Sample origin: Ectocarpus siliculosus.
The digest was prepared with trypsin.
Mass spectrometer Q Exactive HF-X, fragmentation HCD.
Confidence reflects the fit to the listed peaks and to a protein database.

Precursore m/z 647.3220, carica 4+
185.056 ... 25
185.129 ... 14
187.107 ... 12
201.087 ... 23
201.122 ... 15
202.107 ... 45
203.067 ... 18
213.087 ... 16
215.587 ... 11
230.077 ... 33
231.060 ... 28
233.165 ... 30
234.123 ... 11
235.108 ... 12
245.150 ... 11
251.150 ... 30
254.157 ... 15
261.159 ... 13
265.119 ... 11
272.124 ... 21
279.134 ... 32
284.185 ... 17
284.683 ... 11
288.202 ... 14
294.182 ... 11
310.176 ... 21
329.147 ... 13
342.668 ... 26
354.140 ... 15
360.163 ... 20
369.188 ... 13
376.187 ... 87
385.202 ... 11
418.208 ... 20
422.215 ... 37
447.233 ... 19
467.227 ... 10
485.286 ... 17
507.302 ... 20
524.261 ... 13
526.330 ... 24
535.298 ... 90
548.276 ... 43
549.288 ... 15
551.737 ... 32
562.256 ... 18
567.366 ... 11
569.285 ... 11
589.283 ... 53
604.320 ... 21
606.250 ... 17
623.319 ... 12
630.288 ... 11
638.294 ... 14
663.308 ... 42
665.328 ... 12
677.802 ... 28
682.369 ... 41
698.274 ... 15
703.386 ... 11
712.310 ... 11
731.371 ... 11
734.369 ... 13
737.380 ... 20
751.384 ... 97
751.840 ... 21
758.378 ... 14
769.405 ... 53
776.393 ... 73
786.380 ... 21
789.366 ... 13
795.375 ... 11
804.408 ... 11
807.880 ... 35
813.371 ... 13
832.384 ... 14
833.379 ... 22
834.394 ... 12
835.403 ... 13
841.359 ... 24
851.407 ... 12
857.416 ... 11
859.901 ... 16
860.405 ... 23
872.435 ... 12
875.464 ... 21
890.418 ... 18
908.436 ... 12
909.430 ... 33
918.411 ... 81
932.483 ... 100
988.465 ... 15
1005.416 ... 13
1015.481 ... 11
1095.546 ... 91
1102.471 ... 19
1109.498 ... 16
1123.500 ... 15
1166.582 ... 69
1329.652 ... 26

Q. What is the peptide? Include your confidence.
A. LHGNLFSVGSGSTYAYGVLDTHYK
Conf.: very strong

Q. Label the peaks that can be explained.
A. 251.150 [b2], 310.176 [y2], 354.140 [DTH internal], 385.202 [b7 2+], 422.215 [b4], 447.233 [y3], 467.227 [LDTH internal], 507.302 [a5], 535.298 [b5], 548.276 [y4], 663.308 [y5], 665.328 [y11 2+], 682.369 [b6], 751.384 [b7-H2O], 758.378 [y6-H2O], 769.405 [b7], 776.393 [y6], 859.901 [y16 2+], 860.405 [y16 2+ M+1], 875.464 [y7], 909.430 [y17 2+], 932.483 [y8], 1095.546 [y9], 1166.582 [y10], 1329.652 [y11]

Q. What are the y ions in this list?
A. y2, y3, y4, y5, y6, y7, y8, y9, y10, y11, y16 and y17.